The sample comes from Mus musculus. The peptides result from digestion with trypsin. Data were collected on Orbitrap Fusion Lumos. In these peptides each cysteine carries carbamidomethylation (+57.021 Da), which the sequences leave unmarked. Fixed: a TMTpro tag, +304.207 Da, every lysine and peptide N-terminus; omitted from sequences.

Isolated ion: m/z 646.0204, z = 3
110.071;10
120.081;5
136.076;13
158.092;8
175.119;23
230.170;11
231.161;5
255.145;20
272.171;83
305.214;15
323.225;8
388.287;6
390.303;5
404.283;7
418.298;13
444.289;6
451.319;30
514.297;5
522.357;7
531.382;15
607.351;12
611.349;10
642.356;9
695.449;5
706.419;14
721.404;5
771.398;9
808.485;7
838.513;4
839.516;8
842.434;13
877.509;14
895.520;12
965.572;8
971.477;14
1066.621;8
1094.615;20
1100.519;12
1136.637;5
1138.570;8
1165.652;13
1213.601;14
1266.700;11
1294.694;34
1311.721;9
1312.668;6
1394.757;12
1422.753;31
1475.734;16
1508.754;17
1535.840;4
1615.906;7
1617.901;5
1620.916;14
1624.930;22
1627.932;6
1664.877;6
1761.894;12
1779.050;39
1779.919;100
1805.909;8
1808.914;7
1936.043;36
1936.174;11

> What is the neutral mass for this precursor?
1935.039 Da. Working: subtract the proton mass 1.00728 from the m/z, then multiply by 3.

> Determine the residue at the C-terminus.
Residue: arginine (R).

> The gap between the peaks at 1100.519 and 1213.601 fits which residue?
The spacing of 113.082 matches leucine or isoleucine (L/I), whose residue mass is 113.084.

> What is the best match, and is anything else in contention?
- RYVLEEAEQLEPR - 99%

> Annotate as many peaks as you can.
ion	m/z
immonium Y	136.08
y1-NH3	158.09
y1	175.12
b1^2	231.16
y2-NH3	255.15
y2	272.17
intact tag	305.21
y4	514.30
b2-NH3	607.35
y5	642.36
a3	695.45
b3-NH3	706.42
y6	771.40
y7	842.43
b5	965.57
y8	971.48
a6	1066.62
b6	1094.62
y9	1100.52
b7	1165.65
y10	1213.60
a8	1266.70
b8	1294.69
y11	1312.67
a9	1394.76
b9	1422.75
y12	1475.73
b10	1535.84
b11	1664.88
precursor	1936.04

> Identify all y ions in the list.
y1, y2, y4, y5, y6, y7, y8, y9, y10, y11 and y12.

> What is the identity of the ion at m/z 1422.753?
Identity of m/z 1422.753: b9 - the first 9 residues (RYVLEEAEQ), charge 1+.

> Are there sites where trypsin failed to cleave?
Cleavage did not occur after R1; the total is 1.